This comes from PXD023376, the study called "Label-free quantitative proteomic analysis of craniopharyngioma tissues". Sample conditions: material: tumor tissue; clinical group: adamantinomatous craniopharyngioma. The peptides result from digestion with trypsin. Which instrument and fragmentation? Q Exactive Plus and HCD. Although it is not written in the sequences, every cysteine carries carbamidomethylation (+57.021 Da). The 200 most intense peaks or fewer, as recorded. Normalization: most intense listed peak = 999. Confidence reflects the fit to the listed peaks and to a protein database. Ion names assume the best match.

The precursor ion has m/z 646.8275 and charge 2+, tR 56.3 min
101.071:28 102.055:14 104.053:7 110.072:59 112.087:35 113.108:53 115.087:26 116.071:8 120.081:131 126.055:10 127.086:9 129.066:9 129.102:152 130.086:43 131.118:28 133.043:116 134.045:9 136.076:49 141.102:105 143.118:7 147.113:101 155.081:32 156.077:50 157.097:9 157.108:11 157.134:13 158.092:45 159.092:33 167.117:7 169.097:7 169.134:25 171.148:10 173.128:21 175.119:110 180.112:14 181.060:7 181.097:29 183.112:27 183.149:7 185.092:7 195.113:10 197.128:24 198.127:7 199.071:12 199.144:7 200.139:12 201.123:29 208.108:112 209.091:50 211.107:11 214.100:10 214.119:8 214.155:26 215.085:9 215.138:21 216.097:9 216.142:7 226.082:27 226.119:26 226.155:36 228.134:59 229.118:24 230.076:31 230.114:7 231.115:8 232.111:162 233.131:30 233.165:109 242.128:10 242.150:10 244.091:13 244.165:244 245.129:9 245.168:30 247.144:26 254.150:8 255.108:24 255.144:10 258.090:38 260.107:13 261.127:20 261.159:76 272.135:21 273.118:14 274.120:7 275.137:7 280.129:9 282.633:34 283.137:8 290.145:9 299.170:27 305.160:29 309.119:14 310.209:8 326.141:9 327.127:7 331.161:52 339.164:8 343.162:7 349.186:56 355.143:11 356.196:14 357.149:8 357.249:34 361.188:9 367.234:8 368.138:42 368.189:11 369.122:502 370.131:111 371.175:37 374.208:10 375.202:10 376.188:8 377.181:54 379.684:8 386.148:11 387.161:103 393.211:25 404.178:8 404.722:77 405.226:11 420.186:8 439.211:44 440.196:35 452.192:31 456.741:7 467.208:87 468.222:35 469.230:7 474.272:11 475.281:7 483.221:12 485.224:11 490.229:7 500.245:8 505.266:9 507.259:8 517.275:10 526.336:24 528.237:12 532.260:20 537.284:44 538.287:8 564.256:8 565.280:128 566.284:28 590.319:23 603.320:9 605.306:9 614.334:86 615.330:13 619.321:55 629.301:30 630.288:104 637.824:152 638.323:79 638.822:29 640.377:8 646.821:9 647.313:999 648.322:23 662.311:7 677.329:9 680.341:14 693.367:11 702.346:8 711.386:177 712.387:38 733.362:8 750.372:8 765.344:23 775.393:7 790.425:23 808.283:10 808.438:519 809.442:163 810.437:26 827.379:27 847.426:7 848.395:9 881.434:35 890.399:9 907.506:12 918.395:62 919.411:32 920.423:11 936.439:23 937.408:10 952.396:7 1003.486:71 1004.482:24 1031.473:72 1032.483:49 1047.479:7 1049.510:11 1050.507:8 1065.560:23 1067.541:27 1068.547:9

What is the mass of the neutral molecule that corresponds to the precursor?
(m/z − 1.00728) × 2 = 1291.640 Da.

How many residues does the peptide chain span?
Peptide length = 11 residues.

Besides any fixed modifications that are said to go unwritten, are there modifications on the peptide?
No modification to report.

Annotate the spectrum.
101.071 a1 | 129.102 y1-H2O | 130.086 y1-NH3 | 133.043 Imm-C(cam) | 134.045 Imm-C(cam) M+1 | 147.113 y1 | 167.117 int(PP-CO) | 169.134 int(VP-CO) | 195.113 int(PP) | 197.128 int(VP) | 198.127 a2 | 208.108 b2-H2O | 209.091 b2-NH3 | 226.119 b2 | 226.155 y2-H2O | 232.111 int(CV-CO) | 244.165 y2 | 245.168 y2 M+1 | 258.090 int(PC) | 260.107 int(CV) | 274.120 int(CL) | 355.143 int(PPC) | 356.196 y6++ | 357.249 y3 | 368.138 b3-H2O | 369.122 b3-NH3 | 371.175 int(PCL) | 386.148 b3 | 404.722 y7++ | 405.226 y7++ M+1 | 452.192 int(PPPC) | 467.208 b4-H2O | 517.275 y4 | 564.256 b5-H2O | 565.280 int(PPPCL) | 566.284 int(PPPCL) M+1 | 614.334 y5 | 637.824 precursor-H2O++ | 638.323 precursor-H2O++ M+1 | 638.822 precursor-H2O++ M+2 | 648.322 int(PCVPPP) | 711.386 y6 | 712.387 y6 M+1 | 808.438 y7 | 809.442 y7 M+1 | 907.506 y8 | 918.395 b8-H2O | 1031.473 b9-H2O | 1032.483 b9-H2O M+1 | 1067.541 y9 | 1068.547 y9 M+1

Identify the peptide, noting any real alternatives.
1. QPCVPPPCLPK [confident]

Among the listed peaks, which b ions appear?
b2 and b3.

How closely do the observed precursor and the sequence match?
With a calculated m/z of 646.8281, the error comes to -1.0 ppm.

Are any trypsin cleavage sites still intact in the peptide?
It has none.